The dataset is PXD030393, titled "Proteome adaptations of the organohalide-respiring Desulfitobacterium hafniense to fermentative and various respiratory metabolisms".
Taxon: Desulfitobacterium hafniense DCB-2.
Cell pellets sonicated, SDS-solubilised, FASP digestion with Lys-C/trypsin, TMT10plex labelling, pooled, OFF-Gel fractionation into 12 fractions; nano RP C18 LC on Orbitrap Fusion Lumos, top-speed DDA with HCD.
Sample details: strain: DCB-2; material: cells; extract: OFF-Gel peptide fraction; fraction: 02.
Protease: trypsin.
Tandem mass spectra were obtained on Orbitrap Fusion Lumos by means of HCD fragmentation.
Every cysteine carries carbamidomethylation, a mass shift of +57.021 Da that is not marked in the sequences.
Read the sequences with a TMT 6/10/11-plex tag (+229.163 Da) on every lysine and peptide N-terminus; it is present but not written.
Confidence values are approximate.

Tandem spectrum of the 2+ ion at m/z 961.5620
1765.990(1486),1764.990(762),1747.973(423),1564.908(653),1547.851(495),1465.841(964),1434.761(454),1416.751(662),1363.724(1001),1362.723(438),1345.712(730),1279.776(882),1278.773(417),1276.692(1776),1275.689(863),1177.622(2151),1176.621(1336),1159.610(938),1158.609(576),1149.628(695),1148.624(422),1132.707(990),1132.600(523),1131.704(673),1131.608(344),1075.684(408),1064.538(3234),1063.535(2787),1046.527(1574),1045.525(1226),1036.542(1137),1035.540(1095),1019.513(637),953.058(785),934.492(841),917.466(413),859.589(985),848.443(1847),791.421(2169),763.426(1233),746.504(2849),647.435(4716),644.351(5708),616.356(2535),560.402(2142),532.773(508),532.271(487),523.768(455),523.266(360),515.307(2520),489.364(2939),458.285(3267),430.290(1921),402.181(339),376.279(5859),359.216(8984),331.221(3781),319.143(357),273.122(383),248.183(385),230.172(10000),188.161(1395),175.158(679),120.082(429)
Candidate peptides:
1. EVGEFGNTIVSALK: 0.99
Modifications: only the fixed ones | Elemental formula: C81[13C]8H146N18[15N]2O26 | Mass error: +8.7 ppm | Backbone bonds with an ion: 12 of 13 | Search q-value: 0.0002 | Protein match: Urocanate reductase (Dhaf_3960, B8FSI5) | Residues: 263-276 | Residues the ladder does not order: N7-T8
Fragment annotation: 120.082 = imm(F), 230.172 = tag ion, 273.122 = int(GNT), 319.143 = int(FGN), 331.221 = a(1), 359.216 = b(1), 376.279 = y(1), 430.290 = a(2), 458.285 = b(2), 489.364 = y(2), 515.307 = b(3), 560.402 = y(3), 616.356 = a(4), 644.351 = b(4), 647.435 = y(4), 746.504 = y(5), 763.426 = a(5), 791.421 = b(5), 848.443 = b(6), 859.589 = y(6), 1035.540 = a(8), 1036.542 = a(8) iso1, 1045.525 = b(8)-H2O, 1046.527 = b(8)-H2O iso1, 1063.535 = b(8), 1064.538 = b(8) iso1, 1131.704 = y(9), 1148.624 = a(9), 1158.609 = b(9)-H2O, 1176.621 = b(9), 1275.689 = b(10), 1278.773 = y(10), 1362.723 = b(11)